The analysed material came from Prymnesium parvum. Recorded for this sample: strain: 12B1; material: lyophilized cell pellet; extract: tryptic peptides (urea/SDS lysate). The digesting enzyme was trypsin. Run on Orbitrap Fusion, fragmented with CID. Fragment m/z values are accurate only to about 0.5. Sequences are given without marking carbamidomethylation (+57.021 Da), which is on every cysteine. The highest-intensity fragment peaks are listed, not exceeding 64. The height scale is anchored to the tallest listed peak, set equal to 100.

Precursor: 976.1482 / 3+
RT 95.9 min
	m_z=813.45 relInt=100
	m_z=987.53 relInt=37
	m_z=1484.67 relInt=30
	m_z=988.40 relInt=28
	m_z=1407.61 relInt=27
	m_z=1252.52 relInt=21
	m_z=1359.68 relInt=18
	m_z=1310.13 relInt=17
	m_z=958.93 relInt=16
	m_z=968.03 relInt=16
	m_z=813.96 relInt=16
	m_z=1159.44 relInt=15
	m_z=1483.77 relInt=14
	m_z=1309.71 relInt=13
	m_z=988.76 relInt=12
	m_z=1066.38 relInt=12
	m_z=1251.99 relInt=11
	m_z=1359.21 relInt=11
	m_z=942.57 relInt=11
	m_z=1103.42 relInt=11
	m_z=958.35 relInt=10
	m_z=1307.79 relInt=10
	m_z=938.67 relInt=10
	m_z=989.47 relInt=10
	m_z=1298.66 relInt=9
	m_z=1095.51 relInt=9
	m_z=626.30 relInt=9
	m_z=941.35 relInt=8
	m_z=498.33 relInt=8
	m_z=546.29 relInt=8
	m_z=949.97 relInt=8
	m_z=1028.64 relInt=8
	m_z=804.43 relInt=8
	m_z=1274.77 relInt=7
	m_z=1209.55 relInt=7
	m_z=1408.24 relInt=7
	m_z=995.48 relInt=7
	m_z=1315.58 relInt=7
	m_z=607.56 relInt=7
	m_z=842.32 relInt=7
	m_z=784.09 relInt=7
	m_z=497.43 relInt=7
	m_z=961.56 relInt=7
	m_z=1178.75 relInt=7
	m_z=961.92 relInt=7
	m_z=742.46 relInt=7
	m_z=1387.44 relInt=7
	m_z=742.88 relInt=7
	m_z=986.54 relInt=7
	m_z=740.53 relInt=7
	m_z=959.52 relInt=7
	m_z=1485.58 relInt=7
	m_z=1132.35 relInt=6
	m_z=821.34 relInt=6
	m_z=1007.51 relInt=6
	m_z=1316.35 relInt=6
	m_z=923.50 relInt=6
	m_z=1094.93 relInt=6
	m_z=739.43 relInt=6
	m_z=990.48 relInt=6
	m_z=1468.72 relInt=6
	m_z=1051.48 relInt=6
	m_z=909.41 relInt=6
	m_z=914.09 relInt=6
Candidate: LPVDGEQSMSLSAKPNGLDPAMQGVWAK
Estimated probability: 90%
Modified residues: none
Formula: C127H204N34O41S2
Theoretical neutral mass: 2925.4365 Da
Precursor error: -4.7 ppm
Bond coverage: 6 of 27
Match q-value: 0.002
What each peak is: y9+ = 987.53 | y9+ 13C = 988.40 | y27++ = 1407.61 | y14+ = 1483.77 | y24++ = 1251.99 | y27+++ = 938.67 | b13-NH3+ = 1298.66 | b13+ = 1315.58 | y14++ = 742.46 | b7+ = 739.43